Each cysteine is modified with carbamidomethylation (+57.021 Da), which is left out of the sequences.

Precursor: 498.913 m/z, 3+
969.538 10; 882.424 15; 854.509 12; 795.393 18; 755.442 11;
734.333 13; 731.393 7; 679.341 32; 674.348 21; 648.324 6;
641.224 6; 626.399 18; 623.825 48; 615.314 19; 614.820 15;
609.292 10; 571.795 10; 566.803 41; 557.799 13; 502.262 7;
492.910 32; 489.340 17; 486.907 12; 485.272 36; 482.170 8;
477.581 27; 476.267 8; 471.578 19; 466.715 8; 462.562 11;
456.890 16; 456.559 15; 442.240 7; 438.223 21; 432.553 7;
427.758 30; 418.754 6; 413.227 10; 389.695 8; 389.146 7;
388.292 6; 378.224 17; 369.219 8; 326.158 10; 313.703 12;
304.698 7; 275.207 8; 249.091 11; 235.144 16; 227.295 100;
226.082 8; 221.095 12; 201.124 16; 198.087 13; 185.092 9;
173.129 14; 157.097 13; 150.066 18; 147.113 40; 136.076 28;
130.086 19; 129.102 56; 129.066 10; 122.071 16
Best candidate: M(ox)TNYDVEHTIKK
Confidence: very strong
Runners-up: none
Formula: C64H103N17O22S
Bonds covered: 11 of 11
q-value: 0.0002
Protein: Annexin A6 (ANXA6, P08133)
Position in protein: 569-580
Taxon: Homo sapiens
Precursor neutral mass: 1493.717 Da
Order not fixed by the main ion series: none
Peak assignments: 129.102 (y1-H2O), 130.086 (y1-NH3), 136.076 (immonium Y), 147.113 (y1), 185.092 (b2-CH4SO), 221.095 (a2), 249.091 (b2), 275.207 (y2), 304.698 (y5-H2O++), 313.703 (y5++), 369.219 (y6-H2O++), 378.224 (y6++), 388.292 (y3), 418.754 (y7-H2O++), 427.758 (y7++), 476.267 (y8-H2O++), 477.581 (precursor-CH4SO+++), 485.272 (y8++), 489.340 (y4), 492.910 (precursor-H2O+++), 557.799 (y9-H2O++), 566.803 (y9++), 614.820 (y10-H2O++), 615.314 (y10-NH3++), 623.825 (y10++), 626.399 (y5), 641.224 (b5), 674.348 (y11++), 755.442 (y6), 854.509 (y7), 969.538 (y8)

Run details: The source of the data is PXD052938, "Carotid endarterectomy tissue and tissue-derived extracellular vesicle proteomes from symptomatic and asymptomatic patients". This sample is of Homo sapiens origin. The peptides come from proteins digested with trypsin. MS instrument: Orbitrap Exploris 480 | fragmentation: HCD.